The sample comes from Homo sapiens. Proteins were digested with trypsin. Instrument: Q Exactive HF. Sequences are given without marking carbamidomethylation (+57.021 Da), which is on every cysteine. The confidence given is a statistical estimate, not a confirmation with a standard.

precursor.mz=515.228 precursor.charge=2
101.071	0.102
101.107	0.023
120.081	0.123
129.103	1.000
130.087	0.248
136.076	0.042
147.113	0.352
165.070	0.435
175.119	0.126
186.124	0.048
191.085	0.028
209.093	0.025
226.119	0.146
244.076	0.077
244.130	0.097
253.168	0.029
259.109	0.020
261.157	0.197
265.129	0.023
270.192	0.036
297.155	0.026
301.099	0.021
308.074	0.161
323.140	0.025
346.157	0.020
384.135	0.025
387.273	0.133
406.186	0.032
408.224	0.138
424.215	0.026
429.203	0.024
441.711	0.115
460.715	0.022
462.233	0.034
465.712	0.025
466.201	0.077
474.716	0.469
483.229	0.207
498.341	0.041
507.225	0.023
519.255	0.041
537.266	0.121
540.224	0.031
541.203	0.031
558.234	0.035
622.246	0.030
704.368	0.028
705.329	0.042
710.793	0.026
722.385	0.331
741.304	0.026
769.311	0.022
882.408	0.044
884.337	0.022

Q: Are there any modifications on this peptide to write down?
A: Yes. To report: oxidation on M1.

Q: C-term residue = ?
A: K, that is, lysine.

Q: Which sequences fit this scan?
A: M[+15.9949]CGKEFNK
Confidence in the match: firm, 99%
Alternatives: nothing close

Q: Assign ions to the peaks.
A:
- 101.107: imm K
- 120.081: imm F
- 129.103: y(1)-H2O
- 130.087: y(1)-NH3
- 147.113: y(1)
- 244.076: b(2)-CH4SO
- 244.130: y(2)-NH3
- 261.157: y(2)
- 301.099: b(3)-CH4SO
- 308.074: b(2)
- 346.157: int. CGK
- 408.224: y(3)
- 441.711: y(7) 2+
- 462.233: int. GKEF
- 483.229: parent-CH4SO 2+
- 519.255: y(4)-H2O
- 537.266: y(4)
- 558.234: b(5)-CH4SO
- 704.368: y(6)-H2O
- 722.385: y(6)
- 741.304: a(6)
- 769.311: b(6)
- 882.408: y(7)